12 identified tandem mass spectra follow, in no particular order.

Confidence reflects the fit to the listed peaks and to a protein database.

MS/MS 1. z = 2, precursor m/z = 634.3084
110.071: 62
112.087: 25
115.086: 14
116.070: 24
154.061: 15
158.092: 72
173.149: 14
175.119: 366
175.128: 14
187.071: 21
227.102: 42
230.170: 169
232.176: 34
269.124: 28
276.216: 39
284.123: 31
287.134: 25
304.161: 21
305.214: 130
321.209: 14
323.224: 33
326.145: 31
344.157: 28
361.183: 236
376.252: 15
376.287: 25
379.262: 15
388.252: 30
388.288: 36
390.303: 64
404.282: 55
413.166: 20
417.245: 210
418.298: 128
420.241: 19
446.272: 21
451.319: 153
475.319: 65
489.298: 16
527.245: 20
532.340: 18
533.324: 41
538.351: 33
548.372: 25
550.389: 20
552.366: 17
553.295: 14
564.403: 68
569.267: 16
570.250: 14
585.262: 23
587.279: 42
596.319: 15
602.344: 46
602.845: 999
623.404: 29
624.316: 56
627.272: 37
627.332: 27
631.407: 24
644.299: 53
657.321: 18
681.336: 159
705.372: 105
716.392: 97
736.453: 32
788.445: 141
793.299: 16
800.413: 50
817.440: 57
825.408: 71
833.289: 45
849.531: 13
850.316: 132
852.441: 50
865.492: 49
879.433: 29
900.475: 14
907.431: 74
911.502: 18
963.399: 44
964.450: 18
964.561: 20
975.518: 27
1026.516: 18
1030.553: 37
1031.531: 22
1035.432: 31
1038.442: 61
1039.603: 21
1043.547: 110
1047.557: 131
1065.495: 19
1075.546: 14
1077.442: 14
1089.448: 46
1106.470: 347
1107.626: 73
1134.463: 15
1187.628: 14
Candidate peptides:
1) [+304.2071]-LGC[+45.9877]GPEGER (strong)
Observed mass: 1266.602 Da
Fragment annotation:
- 112.087: R-17 immonium
- 158.092: y1-17
- 175.119: y1
- 284.123: internal-GPE
- 287.134: y2-17
- 304.161: y2
- 305.214: whole tag
- 344.157: y3-17
- 361.183: y3
- 390.303: a1
- 413.166: internal-PEGE
- 418.298: b1
- 475.319: b2
- 569.267: y5-18
- 570.250: y5-17
- 587.279: y5
- 596.319: a3
- 624.316: b3
- 627.272: y6-17
- 644.299: y6
- 681.336: b4
- 793.299: y7
- 833.289: y8-17
- 850.316: y8
- 879.433: a6
- 907.431: b6
- 964.450: b7

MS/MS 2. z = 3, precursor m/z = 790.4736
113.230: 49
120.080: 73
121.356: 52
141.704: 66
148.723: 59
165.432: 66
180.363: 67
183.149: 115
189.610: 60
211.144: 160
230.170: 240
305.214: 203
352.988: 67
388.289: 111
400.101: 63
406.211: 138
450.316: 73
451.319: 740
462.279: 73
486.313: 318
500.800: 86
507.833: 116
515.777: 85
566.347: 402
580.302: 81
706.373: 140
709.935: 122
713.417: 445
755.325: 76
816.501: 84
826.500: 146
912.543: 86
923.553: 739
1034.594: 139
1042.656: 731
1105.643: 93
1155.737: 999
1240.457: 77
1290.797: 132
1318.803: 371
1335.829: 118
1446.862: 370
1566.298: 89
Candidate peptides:
1) (+304.21)-K(+304.21)YAALYQPLFDK(+304.21) (very strong)
Share of listed intensity explained: 71% | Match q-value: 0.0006 | Protein match: Nucleosome assembly protein 1-like 4 (Nap1l4, Q78ZA7) | Taxon: Mus musculus | Observed mass: 2368.399 Da
Fragment annotation:
- 120.080: F immonium
- 183.149: internal-PL-28
- 211.144: internal-PL
- 305.214: whole tag
- 451.319: y1
- 462.279: y5^2
- 486.313: b3^2
- 566.347: y2
- 713.417: y3
- 826.500: y4
- 923.553: y5
- 1034.594: y6-17
- 1042.656: b4
- 1155.737: b5
- 1318.803: b6
- 1446.862: b7

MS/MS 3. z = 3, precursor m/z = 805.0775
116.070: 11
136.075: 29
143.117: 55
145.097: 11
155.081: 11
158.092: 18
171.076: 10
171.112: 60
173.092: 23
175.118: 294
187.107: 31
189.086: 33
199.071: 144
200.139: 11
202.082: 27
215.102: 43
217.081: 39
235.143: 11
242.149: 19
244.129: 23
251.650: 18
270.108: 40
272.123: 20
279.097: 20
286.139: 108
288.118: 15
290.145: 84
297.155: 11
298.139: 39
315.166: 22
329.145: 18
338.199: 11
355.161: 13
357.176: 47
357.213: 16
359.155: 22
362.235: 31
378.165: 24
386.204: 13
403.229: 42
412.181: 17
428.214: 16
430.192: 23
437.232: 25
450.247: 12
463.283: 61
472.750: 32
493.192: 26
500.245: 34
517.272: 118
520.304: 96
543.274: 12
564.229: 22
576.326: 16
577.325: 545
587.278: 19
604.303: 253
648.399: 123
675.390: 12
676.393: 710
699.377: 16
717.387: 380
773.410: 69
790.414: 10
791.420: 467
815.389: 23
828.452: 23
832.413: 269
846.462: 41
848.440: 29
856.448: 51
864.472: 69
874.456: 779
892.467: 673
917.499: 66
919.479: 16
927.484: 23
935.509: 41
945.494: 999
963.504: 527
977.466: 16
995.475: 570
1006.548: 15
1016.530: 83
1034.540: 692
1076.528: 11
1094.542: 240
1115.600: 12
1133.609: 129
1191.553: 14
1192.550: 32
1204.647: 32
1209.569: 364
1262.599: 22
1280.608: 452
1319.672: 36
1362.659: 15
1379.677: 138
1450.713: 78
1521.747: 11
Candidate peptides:
1) (+304.21)-GTGGVDTAAVADVYDISNIDR (very strong)
Share of listed intensity explained: 95% | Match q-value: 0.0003 | Protein match: Creatine kinase S-type, mitochondrial (Ckmt2, Q6P8J7) | Taxon: Mus musculus | Observed mass: 2412.211 Da
Fragment annotation:
- 136.075: Y immonium
- 143.117: internal-AV-28
- 145.097: internal-TA-28
- 155.081: internal-TA-18
- 158.092: y1-17
- 171.112: internal-AV
- 173.092: internal-TA
- 175.118: y1
- 187.107: internal-VD-28
- 189.086: internal-DT-28
- 199.071: internal-DT-18
- 202.082: internal-SN
- 215.102: internal-VD
- 217.081: internal-DT
- 242.149: internal-AAV
- 244.129: internal-TAA
- 270.108: internal-DTA-18
- 272.123: internal-GVD
- 279.097: internal-YD
- 286.139: internal-VAD
- 288.118: internal-DTA
- 290.145: y2
- 297.155: internal-ISN-18
- 315.166: internal-ISN
- 329.145: internal-GGVD
- 357.176: internal-AVAD
- 359.155: internal-DTAA
- 362.235: b1
- 378.165: internal-DVY
- 386.204: y3-17
- 403.229: y3
- 430.192: internal-DISN
- 463.283: b2
- 493.192: internal-DVYD
- 500.245: y4-17
- 517.272: y4
- 520.304: b3
- 577.325: b4
- 587.278: y5-17
- 604.303: y5
- 648.399: a5
- 676.393: b5
- 699.377: y6-18
- 717.387: y6
- 773.410: b6-18
- 791.420: b6
- 815.389: y7-17
- 832.413: y7
- 864.472: a7
- 874.456: b7-18
- 892.467: b7
- 935.509: a8
- 945.494: b8-18
- 963.504: b8
- 977.466: y8-18
- 995.475: y8
- 1006.548: a9
- 1016.530: b9-18
- 1034.540: b9
- 1076.528: y9-18
- 1094.542: y9
- 1115.600: b10-18
- 1133.609: b10
- 1191.553: y10-18
- 1192.550: y10-17
- 1204.647: b11
- 1209.569: y10
- 1262.599: y11-18
- 1280.608: y11
- 1319.672: b12
- 1362.659: y12-17
- 1379.677: y12
- 1450.713: y13
- 1521.747: y14

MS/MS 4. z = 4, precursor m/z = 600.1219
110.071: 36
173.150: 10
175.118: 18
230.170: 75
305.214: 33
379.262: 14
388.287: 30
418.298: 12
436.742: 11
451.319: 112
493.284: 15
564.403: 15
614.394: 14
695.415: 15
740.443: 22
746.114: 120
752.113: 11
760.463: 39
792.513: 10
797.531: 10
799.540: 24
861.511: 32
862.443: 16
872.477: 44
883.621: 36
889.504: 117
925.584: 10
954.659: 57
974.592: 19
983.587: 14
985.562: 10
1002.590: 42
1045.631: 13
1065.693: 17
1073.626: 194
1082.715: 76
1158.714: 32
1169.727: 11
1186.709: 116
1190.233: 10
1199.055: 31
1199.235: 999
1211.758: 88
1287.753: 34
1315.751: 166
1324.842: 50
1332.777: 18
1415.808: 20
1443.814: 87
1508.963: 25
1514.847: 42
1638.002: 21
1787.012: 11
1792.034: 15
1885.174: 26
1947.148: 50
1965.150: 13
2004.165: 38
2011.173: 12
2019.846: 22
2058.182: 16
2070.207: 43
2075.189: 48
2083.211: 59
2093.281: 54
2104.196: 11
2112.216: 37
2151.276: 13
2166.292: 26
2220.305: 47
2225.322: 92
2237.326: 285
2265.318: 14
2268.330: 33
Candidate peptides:
1) (+304.21)-RVAEELALEQAK(+304.21)K(+304.21) (very strong)
Share of listed intensity explained: 64% | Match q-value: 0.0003 | Protein match: MICOS complex subunit Mic19 (Chchd3, Q9CRB9) | Taxon: Mus musculus | Observed mass: 2396.458 Da
Fragment annotation:
- 305.214: whole tag
- 436.742: b5-17^2
- 451.319: y1
- 493.284: b6-17^2
- 614.394: b3-17
- 760.463: b4
- 861.511: a5
- 872.477: b5-17
- 883.621: y2
- 889.504: b5
- 954.659: y3
- 974.592: a6
- 985.562: b6-17
- 1002.590: b6
- 1045.631: a7
- 1065.693: y4-17
- 1073.626: b7
- 1082.715: y4
- 1158.714: a8
- 1186.709: b8
- 1199.235: precursor^2
- 1211.758: y5
- 1287.753: a9
- 1315.751: b9
- 1324.842: y6
- 1415.808: a10
- 1443.814: b10
- 1508.963: y8
- 1514.847: b11
- 1638.002: y9
- 1947.148: b12

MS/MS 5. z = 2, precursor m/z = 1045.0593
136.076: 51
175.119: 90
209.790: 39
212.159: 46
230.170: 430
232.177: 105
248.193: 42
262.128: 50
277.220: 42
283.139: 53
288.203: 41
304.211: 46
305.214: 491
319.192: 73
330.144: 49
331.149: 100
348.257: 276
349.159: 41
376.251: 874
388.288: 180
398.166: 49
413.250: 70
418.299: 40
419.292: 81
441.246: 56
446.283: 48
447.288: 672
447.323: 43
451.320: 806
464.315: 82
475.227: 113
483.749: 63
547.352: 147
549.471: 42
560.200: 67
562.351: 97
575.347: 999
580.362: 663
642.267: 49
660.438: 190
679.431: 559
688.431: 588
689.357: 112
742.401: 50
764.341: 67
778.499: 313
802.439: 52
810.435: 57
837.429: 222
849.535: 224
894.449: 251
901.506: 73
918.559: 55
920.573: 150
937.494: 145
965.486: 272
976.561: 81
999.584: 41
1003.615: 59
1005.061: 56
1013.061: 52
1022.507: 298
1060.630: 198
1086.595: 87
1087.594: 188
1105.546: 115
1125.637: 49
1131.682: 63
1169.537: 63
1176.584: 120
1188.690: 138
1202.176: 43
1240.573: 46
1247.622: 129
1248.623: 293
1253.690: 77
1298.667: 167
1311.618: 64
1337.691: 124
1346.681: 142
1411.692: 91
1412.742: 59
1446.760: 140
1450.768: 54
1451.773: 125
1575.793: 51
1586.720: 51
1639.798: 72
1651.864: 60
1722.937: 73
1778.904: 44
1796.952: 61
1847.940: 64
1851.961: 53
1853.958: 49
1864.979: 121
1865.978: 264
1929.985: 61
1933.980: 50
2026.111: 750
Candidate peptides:
1) [+304.2071]-AAQLC[+45.9877]GAGM[+15.9949]AAVVEK[+304.2071] (strong)
Protein match: Hexokinase-1 (Hk1, P17710) | Taxon: Mus musculus | Observed mass: 2088.104 Da
Fragment annotation:
- 305.214: whole tag
- 348.257: a1
- 376.251: b1
- 419.292: a2
- 447.288: b2
- 451.320: y1
- 547.352: a3
- 562.351: y2-18
- 575.347: b3
- 580.362: y2
- 660.438: a4
- 679.431: y3
- 688.431: b4
- 778.499: y4
- 837.429: b5
- 849.535: y5
- 894.449: b6
- 920.573: y6
- 937.494: a7
- 965.486: b7
- 1003.615: y7-64
- 1013.061: precursor-64^2
- 1022.507: b8
- 1060.630: y8-64
- 1105.546: b9-64
- 1169.537: b9
- 1176.584: b10-64
- 1188.690: y10-64
- 1240.573: b10
- 1247.622: b11-64
- 1311.618: b11
- 1337.691: y11-64
- 1346.681: b12-64
- 1450.768: y12-64

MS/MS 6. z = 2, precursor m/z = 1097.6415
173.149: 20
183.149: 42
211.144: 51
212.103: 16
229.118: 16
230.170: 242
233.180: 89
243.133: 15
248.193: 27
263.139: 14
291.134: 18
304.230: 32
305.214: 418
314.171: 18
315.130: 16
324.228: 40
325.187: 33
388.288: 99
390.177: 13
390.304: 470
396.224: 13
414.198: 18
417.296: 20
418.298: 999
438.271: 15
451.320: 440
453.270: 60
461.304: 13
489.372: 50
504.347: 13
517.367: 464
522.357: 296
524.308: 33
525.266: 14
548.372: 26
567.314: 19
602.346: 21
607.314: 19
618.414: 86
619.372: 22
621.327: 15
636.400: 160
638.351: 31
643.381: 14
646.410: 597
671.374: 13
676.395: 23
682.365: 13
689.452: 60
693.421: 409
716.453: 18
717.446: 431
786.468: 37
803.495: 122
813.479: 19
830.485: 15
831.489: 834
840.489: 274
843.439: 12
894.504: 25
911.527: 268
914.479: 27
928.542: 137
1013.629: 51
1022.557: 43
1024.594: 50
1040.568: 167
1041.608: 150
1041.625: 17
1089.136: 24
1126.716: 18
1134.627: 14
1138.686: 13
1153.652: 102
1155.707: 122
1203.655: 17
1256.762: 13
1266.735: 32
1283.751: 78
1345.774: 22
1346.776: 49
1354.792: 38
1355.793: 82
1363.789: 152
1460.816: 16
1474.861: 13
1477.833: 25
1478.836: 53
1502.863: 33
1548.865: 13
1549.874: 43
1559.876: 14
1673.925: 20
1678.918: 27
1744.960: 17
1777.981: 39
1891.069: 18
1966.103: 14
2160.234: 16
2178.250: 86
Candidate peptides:
1) (+304.21)-IVEANPLLEAFGNAK(+304.21) (very strong)
Share of listed intensity explained: 82% | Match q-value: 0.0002 | Protein match: Unconventional myosin-VI (Myo6, Q64331) | Taxon: Mus musculus | Observed mass: 2193.268 Da
Fragment annotation:
- 183.149: internal-PL-28
- 211.144: internal-PL
- 212.103: internal-NP
- 229.118: internal-VE
- 243.133: internal-LE
- 305.214: whole tag
- 314.171: internal-LEA
- 315.130: internal-EAN
- 324.228: internal-PLL
- 325.187: internal-NPL
- 390.177: internal-AFGN
- 390.304: a1
- 396.224: internal-ANPL
- 414.198: internal-VEAN
- 418.298: b1
- 438.271: internal-NPLL
- 451.320: y1
- 453.270: internal-PLLE
- 489.372: a2
- 504.347: y2-18
- 517.367: b2
- 522.357: y2
- 524.308: internal-PLLEA
- 618.414: a3
- 619.372: y3-17
- 636.400: y3
- 646.410: b3
- 671.374: internal-PLLEAF
- 676.395: y4-17
- 689.452: a4
- 693.421: y4
- 717.446: b4
- 803.495: a5
- 813.479: b5-18
- 831.489: b5
- 840.489: y5
- 894.504: y6-17
- 911.527: y6
- 928.542: b6
- 1013.629: a7
- 1022.557: y7-18
- 1024.594: b7-17
- 1040.568: y7
- 1041.625: b7
- 1089.136: precursor-17^2
- 1153.652: y8
- 1266.735: y9
- 1283.751: b9
- 1345.774: y10-18
- 1354.792: b10
- 1363.789: y10
- 1460.816: y11-17
- 1477.833: y11
- 1548.865: y12

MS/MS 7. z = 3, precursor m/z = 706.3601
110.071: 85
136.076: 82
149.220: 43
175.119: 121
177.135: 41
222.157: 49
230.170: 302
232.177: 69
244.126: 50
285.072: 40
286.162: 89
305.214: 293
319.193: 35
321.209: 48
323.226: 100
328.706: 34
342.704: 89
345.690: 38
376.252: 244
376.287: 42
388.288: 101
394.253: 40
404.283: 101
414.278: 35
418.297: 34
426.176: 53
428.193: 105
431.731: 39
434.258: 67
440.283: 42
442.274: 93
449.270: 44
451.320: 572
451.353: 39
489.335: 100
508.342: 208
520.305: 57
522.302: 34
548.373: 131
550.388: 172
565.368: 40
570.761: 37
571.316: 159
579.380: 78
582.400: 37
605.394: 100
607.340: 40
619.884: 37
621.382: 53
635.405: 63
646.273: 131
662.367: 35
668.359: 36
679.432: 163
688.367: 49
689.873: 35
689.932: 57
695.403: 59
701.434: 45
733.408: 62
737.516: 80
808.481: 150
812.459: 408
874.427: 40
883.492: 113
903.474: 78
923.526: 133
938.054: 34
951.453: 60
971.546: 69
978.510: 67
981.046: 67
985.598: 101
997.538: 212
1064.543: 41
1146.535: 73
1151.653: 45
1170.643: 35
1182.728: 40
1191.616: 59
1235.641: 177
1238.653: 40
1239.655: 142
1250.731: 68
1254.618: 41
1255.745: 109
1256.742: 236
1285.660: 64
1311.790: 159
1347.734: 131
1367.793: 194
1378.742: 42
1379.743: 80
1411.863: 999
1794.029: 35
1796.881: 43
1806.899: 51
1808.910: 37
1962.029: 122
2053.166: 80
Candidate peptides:
1) [+304.2071]-HELQANC[+45.9877]YEEVK[+304.2071] (strong)
Protein match: Cofilin-1 (Cfl1, P18760) | Taxon: Mus musculus | Observed mass: 2116.058 Da
Fragment annotation:
- 110.071: H immonium
- 136.076: Y immonium
- 286.162: b2^2
- 305.214: whole tag
- 342.704: b3^2
- 414.278: a1
- 442.274: b1
- 451.320: y1
- 550.388: y2
- 571.316: b2
- 679.432: y3
- 808.481: y4
- 812.459: b4
- 883.492: b5
- 971.546: y5
- 997.538: b6
- 1146.535: b7

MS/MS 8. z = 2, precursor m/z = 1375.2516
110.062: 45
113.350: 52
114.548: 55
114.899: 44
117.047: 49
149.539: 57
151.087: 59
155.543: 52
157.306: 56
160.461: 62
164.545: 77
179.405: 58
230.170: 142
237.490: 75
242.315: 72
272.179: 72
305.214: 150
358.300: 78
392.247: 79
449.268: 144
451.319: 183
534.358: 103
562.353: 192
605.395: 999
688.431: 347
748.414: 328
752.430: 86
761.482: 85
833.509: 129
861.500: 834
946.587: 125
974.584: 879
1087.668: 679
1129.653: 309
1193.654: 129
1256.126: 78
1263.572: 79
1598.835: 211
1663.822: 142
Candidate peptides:
1) (+304.21)-SGLGELILPENEPGSSIM(+15.99)PGK(+304.21) (very strong)
Share of listed intensity explained: 80% | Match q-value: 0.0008 | Protein match: Fumarate hydratase, mitochondrial (Fh, P97807) | Taxon: Mus musculus | Observed mass: 2748.489 Da
Fragment annotation:
- 305.214: whole tag
- 392.247: b1
- 449.268: b2
- 451.319: y1
- 534.358: a3
- 562.353: b3
- 605.395: y3
- 688.431: y4-64
- 748.414: b5
- 752.430: y4
- 833.509: a6
- 861.500: b6
- 946.587: a7
- 974.584: b7
- 1087.668: b8
- 1129.653: y9-64
- 1193.654: y9
- 1598.835: y13-64

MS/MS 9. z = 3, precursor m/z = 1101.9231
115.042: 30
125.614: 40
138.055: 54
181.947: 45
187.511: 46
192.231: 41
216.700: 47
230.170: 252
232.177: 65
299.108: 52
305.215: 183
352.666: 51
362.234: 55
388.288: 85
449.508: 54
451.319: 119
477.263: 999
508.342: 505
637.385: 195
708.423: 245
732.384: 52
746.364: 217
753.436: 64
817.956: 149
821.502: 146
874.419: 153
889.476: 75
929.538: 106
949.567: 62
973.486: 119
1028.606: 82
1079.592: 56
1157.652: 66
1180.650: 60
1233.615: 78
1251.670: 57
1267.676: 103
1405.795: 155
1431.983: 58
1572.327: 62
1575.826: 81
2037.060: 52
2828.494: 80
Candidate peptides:
1) (+304.21)-GDPGDQVK(+304.21)VEGSSTASSGSQLAEGK(+304.21) (very strong)
Share of listed intensity explained: 68% | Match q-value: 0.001 | Protein match: Constitutive coactivator of PPAR-gamma-like protein 1 (FAM120A, Q6A0A9) | Taxon: Mus musculus | Observed mass: 3302.747 Da
Fragment annotation:
- 305.215: whole tag
- 362.234: b1
- 451.319: y1
- 477.263: b2
- 508.342: y2
- 637.385: y3
- 708.423: y4
- 746.364: b5
- 821.502: y5
- 874.419: b6
- 889.476: b12^2
- 929.538: internal-PGDQVK(+304.21)
- 949.567: y6
- 973.486: b7
- 1180.650: y9
- 1233.615: b20-17^2
- 1267.676: y10
- 1405.795: b8
- 2037.060: b15

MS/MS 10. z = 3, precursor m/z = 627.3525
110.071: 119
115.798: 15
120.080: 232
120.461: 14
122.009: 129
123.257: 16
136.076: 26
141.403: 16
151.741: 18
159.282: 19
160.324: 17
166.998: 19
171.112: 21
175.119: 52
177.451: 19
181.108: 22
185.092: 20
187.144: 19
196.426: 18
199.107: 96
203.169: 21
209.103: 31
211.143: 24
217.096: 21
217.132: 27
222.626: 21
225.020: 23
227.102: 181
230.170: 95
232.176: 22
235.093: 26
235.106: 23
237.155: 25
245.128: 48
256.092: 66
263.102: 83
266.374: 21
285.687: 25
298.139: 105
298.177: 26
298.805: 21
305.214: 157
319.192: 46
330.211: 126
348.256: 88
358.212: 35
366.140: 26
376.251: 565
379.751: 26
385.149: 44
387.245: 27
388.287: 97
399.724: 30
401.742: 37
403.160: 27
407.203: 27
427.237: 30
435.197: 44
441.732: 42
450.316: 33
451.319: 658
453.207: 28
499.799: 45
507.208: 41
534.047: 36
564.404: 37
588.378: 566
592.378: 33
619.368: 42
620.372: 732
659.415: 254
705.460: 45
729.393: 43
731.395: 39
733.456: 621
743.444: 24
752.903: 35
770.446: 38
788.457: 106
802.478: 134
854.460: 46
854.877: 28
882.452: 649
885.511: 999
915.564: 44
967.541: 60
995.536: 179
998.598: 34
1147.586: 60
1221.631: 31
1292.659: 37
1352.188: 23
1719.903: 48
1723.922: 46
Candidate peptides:
1) [+304.2071]-APFLC[+45.9877]LPEAHK[+304.2071] (strong)
Protein match: Endoglin (Eng, Q63961) | Taxon: Mus musculus | Observed mass: 1879.036 Da
Fragment annotation:
- 110.071: H immonium
- 120.080: F immonium
- 181.108: internal-AH-28
- 199.107: internal-PE-28
- 209.103: internal-AH
- 211.143: internal-LP
- 217.132: internal-PF-28
- 227.102: internal-PE
- 245.128: internal-PF
- 298.139: internal-PEA
- 305.214: whole tag
- 330.211: y3^2
- 348.256: a1
- 358.212: internal-PFL
- 376.251: b1
- 435.197: internal-PEAH
- 451.319: y1
- 499.799: y6^2
- 507.208: internal-PFLC[+45.9877]
- 588.378: y2
- 592.378: a3
- 620.372: b3
- 659.415: y3
- 705.460: a4
- 733.456: b4
- 752.903: y10^2
- 770.446: y4-18
- 788.457: y4
- 854.460: a5
- 882.452: b5
- 885.511: y5
- 967.541: a6
- 995.536: b6
- 998.598: y6
- 1147.586: y7
- 1221.631: b8
- 1292.659: b9

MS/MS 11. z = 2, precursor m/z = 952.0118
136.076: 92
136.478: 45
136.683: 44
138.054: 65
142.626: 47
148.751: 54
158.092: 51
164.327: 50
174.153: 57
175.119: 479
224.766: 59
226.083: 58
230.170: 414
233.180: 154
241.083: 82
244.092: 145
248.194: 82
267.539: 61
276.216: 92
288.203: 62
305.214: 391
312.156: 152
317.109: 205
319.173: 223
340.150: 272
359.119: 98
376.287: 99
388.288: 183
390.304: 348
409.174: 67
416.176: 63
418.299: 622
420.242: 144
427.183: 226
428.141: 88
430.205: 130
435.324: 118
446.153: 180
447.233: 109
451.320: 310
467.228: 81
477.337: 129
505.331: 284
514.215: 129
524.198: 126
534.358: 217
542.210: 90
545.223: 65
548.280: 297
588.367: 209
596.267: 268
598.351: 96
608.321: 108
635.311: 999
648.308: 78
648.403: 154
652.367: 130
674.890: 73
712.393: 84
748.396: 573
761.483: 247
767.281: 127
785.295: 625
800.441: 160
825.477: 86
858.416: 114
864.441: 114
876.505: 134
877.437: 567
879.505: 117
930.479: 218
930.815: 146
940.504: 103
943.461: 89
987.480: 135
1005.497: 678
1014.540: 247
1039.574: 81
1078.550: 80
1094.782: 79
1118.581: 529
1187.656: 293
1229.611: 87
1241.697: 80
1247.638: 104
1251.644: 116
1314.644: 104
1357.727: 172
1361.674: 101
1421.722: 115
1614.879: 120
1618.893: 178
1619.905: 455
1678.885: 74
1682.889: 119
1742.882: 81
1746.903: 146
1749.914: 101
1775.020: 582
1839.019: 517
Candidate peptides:
1) (+304.21)-ISM(+15.99)PDVDLNM(+15.99)K(+304.21) (strong)
Share of listed intensity explained: 25% | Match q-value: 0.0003 | Protein match: AHNAK nucleoprotein (Ahnak, E9Q616) | Taxon: Mus musculus | Observed mass: 1902.009 Da
Fragment annotation:
- 305.214: whole tag
- 390.304: a1
- 418.299: b1
- 451.320: y1
- 477.337: a2
- 505.331: b2
- 534.358: y2-64
- 588.367: b3-64
- 598.351: y2
- 652.367: b3
- 712.393: y3
- 761.483: y4-64
- 800.441: b5-64
- 825.477: y4
- 864.441: b5
- 876.505: y5-64
- 940.504: y5
- 1014.540: b7-64
- 1039.574: y6
- 1078.550: b7
- 1187.656: y8-64
- 1251.644: y8
- 1421.722: y10-64

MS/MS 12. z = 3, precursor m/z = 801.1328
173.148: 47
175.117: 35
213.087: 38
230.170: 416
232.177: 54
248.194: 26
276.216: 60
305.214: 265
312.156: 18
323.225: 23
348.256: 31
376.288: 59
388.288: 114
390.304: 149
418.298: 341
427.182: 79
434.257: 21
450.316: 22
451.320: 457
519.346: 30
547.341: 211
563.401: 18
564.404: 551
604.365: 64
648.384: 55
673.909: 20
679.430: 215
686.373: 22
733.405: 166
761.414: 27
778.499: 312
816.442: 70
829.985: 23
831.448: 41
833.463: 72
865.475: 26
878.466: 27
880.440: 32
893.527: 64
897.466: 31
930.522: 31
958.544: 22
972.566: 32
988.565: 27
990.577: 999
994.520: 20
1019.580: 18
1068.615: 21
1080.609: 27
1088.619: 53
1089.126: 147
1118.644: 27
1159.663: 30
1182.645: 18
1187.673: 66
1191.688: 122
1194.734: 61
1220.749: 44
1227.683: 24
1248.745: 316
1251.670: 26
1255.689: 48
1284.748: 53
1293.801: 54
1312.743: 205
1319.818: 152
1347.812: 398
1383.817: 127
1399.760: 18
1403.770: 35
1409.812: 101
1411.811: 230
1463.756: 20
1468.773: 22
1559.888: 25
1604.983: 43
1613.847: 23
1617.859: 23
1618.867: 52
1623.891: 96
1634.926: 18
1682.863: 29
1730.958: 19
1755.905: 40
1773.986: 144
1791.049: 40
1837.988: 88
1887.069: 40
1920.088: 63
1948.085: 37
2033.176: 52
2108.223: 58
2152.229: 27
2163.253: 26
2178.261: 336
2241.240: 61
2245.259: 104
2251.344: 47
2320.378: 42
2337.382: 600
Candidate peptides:
1) (+304.21)-IEGEM(+15.99)K(+304.21)VPDVDIK(+304.21) (very strong)
Share of listed intensity explained: 59% | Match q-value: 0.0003 | Protein match: AHNAK nucleoprotein (Ahnak, E9Q616) | Taxon: Mus musculus | Observed mass: 2400.377 Da
Fragment annotation:
- 213.087: internal-PD
- 305.214: whole tag
- 312.156: internal-VPD
- 390.304: a1
- 418.298: b1
- 427.182: internal-PDVD
- 451.320: y1
- 519.346: a2
- 547.341: b2
- 564.404: y2
- 604.365: b3
- 679.430: y3
- 733.405: b4
- 778.499: y4
- 816.442: b5-64
- 880.440: b5
- 893.527: y5
- 972.566: y6-18
- 990.577: y6
- 1248.745: b6-64
- 1284.748: a6
- 1312.743: b6
- 1347.812: b7-64
- 1383.817: a7
- 1411.811: b7
- 1559.888: b9-64
- 1604.983: y9-64
- 1623.891: b9
- 1773.986: b11-64
- 1791.049: y11-64
- 1837.988: b11
- 1887.069: b12-64
- 1920.088: y12-64

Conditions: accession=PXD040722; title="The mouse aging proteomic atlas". This one is from Mus musculus. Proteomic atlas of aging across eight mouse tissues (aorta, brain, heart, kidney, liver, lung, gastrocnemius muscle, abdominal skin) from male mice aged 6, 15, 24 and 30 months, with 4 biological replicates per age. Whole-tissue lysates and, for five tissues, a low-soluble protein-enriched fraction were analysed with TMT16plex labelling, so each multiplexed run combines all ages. The proteins had been digested by trypsin. MS/MS acquired on Orbitrap Fusion Lumos.